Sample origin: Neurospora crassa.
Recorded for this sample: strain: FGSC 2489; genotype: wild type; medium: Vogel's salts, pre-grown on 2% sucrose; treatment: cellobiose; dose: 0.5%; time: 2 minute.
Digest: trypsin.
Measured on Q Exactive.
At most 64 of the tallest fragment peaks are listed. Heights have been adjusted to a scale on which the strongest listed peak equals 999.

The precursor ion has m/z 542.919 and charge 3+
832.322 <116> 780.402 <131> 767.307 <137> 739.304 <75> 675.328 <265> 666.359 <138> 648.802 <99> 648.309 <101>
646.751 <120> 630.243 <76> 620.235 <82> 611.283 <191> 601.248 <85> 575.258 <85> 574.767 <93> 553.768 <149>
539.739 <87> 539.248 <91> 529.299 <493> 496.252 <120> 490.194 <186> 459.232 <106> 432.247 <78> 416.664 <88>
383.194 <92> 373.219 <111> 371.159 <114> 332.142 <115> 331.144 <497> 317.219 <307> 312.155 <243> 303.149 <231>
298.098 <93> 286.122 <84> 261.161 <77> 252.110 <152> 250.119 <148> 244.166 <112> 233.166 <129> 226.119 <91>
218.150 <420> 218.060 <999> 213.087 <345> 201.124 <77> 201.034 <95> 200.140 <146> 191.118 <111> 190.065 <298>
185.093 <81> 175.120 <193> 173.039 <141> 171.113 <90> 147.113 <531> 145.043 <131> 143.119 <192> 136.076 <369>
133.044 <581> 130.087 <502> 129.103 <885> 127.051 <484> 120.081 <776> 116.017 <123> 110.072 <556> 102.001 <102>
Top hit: NYKDDMDREATIR (very likely)
Matched intensity: 12%; Bonds covered: 7 of 12; Order not shown by the fragments: N1-Y2, R8-I12
Ion assignments:
136.076: immonium Y
675.328: y11^2+
175.120: y1
611.283: y10^2+
553.768: y9^2+
250.119: a2
767.307: b6
496.252: y8^2+
373.219: y6^2+
Likely also present: C[Carbamidomethyl]GIFAC[Carbamidomethyl]HNHPDVAK [z=3] - y1 147.113, b2 218.060, y2 218.150, y3 317.219, b3 331.144, y4 432.247, y5 529.299, y6 666.359, y7 780.402